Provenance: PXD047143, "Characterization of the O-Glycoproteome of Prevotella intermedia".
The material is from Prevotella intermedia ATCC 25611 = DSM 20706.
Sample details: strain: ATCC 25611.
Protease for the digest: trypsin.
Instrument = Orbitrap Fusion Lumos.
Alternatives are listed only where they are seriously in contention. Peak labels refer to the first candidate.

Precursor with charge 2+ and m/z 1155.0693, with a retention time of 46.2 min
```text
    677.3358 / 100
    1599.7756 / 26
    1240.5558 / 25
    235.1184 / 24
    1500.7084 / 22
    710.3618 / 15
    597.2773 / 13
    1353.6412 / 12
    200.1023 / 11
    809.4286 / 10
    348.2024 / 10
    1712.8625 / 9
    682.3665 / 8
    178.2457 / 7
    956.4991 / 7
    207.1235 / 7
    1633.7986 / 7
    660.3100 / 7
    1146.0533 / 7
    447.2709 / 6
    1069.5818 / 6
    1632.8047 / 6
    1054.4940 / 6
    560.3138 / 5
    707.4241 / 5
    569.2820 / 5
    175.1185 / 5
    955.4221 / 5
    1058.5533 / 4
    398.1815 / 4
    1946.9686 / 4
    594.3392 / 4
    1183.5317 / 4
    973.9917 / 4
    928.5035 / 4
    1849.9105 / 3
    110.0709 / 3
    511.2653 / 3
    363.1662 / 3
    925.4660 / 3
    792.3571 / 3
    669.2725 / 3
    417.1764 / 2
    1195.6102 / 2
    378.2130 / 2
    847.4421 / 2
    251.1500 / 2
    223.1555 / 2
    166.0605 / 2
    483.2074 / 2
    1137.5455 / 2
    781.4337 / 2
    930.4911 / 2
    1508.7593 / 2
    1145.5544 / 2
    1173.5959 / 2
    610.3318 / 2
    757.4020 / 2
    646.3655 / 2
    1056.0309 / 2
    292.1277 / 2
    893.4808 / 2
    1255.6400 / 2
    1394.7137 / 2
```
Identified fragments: 175.1185 is y1 +R, 677.3358 is y5, 792.3571 is y6 +D, 955.4221 is y7 +Y, 1054.4940 is y8 +V, 1183.5317 is y9 +E, 1240.5558 is y10 +G, 1353.6412 is y11 +I, 1500.7084 is y12 +F, 1599.7756 is y13 +V, 1712.8625 is y14 +I, 1849.9105 is y15 +H, 925.4660 is y15(2+), 1946.9686 is y16 +P, 973.9917 is y16(2+), 200.1023 is b2 +AQ, 363.1662 is b3 +Y, 597.2773 is b5 +PH, 710.3618 is b6 +I, 809.4286 is b7 +V, 956.4991 is b8 +F, 1069.5818 is b9 +I, 1255.6400 is b11 +GE, 1632.8047 is b14 +VYD, 660.3100 is y5-NH3, 569.2820 is a5, 682.3665 is a6, 781.4337 is a7, 928.5035 is a8, 1146.0533 is parent-H2O(2+), 207.1235 is int PH-CO, 223.1555 is int HI-CO, 235.1184 is int PH, 251.1500 is int HI, 292.1277 is int QY, 348.2024 is int PHI, 398.1815 is int YPH, 447.2709 is int PHIV, 511.2653 is int YPHI, 594.3392 is int PHIVF, 707.4241 is int PHIVFI, 110.0709 is imm. H, 1633.7986 is b14 isotope
ID: AQYPHIVFIGEVYDPNQYR (high)
Formula: C108H153N27O30; Calculated monoisotopic mass: 2308.1277 Da; Cleavages seen: 14 of 18; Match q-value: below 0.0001; Order not shown by the fragments: A1-Q2, P15-Y18